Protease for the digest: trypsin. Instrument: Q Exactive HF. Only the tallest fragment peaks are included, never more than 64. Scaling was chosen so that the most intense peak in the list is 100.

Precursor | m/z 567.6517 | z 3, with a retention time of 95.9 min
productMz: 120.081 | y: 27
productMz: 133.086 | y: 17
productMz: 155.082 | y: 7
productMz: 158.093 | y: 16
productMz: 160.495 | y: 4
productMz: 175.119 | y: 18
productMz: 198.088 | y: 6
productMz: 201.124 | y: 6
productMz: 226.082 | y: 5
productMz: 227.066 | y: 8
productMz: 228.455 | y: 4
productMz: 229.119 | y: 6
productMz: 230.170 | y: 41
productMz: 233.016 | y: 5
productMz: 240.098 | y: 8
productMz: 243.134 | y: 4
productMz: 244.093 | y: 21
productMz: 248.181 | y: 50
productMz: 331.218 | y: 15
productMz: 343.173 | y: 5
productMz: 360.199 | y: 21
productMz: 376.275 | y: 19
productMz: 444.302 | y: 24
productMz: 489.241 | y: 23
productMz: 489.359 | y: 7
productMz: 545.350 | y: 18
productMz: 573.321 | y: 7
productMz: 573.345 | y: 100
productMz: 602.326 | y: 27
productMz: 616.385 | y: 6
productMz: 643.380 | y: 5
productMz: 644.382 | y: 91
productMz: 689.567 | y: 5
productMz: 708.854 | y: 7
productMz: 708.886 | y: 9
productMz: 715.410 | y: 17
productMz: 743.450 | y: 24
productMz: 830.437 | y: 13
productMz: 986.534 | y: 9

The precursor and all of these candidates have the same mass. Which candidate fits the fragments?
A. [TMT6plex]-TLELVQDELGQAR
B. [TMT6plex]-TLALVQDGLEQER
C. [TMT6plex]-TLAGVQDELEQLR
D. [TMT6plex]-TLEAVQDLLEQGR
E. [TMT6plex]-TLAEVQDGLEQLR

Best fit: D

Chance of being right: 0.99
Assigned peaks:
158.093  y1-17
175.119  y1
201.124  int. DL-28
229.119  int. DL
230.170  cleaved tag
243.134  int. LE
244.093  int. QD
331.218  b1
343.173  y3-17
360.199  y3
444.302  b2
489.241  y4
545.350  a3
573.345  b3
602.326  y5
616.385  a4
644.382  b4
715.410  y6
743.450  b5
830.437  y7
986.534  b7